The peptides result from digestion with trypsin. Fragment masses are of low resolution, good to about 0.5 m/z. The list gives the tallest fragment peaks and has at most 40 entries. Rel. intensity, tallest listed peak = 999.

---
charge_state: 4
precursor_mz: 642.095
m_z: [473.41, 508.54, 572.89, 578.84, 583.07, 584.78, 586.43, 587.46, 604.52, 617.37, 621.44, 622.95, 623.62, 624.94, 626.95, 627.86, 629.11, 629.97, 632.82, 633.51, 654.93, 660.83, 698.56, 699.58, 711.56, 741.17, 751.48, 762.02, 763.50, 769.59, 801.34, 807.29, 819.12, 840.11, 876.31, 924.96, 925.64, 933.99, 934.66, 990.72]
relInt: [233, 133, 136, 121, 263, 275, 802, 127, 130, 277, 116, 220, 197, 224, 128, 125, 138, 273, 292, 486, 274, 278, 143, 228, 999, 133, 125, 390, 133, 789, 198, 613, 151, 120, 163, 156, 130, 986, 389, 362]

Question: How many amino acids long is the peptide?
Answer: Peptide length = 23 residues.

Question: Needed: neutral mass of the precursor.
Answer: Neutral mass: 2564.351 Da; formula: (m/z − 1.00728) × 4.

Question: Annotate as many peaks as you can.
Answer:
y4 473.41
y10 2+ 572.89
y5 586.43
y5 isotope 587.46
b12 2+ 654.93
y6 699.58
b13 2+ 711.56
b14 2+ 762.02
b21 3+ 769.59
b22 3+ 807.29
b15 2+ 819.12
b17 2+ 933.99
b18 2+ 990.72

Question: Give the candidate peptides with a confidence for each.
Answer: RLGIESETGEHVLTNDDILNVIK
Confidence: 99%
Alternatives: none found

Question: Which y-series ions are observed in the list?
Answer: y4, y5, y6 and y10.

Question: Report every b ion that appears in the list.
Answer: b12, b13, b14, b15, b17, b18, b21 and b22.